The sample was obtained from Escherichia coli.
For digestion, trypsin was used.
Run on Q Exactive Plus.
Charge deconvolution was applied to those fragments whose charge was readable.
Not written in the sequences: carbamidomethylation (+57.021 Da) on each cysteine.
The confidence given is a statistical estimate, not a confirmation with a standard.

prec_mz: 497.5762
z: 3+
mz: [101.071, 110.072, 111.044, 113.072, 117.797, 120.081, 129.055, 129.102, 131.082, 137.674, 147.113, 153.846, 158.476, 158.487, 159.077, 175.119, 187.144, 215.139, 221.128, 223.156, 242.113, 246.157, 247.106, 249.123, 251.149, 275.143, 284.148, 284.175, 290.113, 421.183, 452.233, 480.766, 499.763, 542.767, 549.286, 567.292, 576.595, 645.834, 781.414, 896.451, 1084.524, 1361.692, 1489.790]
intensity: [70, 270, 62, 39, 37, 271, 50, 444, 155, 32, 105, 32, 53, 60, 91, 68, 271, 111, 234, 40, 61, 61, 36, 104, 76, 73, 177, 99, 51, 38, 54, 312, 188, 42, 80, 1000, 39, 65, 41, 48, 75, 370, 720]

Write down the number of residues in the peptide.
14 residues.

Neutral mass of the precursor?
1489.707 Da, the result of (m/z minus 1.00728) times 3.

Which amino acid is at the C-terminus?
K (lysine).

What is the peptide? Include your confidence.
1. ASTFTSDTLPADHK - 0.99

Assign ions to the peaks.
567.292 (y(5)); 129.102 (y(1)-H2O); 187.144 (internal-TL-CO); 120.081 (imm(F)); 110.072 (imm(H)); 221.128 (internal-TF-CO); 284.148 (y(5)(2+)); 131.082 (a(2)); 215.139 (internal-TL); 147.113 (y(1)); 249.123 (internal-TF); 284.175 (y(2)); 159.077 (b(2)); 549.286 (y(5)-H2O); 1084.524 (y(10)); 275.143 (y(5)-H2O(2+)); 242.113 (b(3)-H2O); 452.233 (y(4)-H2O); 896.451 (y(8)); 542.767 (y(10)(2+)); 781.414 (y(7)); 421.183 (internal-PADH)

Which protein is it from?
Uncharacterized protein YbiU (ybiU, P75791), residues 2 to 15.

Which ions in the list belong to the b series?
b2.